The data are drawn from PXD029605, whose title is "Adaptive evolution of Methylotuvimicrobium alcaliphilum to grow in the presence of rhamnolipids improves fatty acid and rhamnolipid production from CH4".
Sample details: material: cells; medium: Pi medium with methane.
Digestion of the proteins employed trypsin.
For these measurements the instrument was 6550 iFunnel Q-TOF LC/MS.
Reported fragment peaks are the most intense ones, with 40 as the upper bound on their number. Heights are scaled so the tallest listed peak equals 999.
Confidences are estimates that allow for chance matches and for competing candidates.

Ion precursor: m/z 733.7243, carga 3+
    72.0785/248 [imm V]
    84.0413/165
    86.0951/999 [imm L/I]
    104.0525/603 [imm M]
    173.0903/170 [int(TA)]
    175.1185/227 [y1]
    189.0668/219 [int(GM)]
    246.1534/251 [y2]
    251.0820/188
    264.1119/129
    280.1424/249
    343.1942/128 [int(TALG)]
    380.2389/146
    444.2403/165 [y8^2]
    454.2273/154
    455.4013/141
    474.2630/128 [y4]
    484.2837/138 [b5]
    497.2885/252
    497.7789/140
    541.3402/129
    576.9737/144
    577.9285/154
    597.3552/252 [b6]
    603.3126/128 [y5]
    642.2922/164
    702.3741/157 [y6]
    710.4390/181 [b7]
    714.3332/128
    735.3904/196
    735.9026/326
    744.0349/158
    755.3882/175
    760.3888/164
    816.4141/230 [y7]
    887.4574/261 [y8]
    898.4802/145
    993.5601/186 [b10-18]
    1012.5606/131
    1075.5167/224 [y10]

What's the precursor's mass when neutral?
2198.151 Da, which is the difference m/z − 1.00728 multiplied by 3.

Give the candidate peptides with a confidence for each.
IGIEALIETALGMANVEDIAR
Reliability: 99%

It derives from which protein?
Malyl-CoA lyase (mclA1, G4T3S6), residues 136 to 156.

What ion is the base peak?
m/z: 86.0951 | Ion: imm L/I | Description: the immonium ion of leucine or isoleucine

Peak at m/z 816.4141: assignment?
The annotation at m/z 816.4141 is y7, which stands for the last 7 residues (NVEDIAR), charge 1+.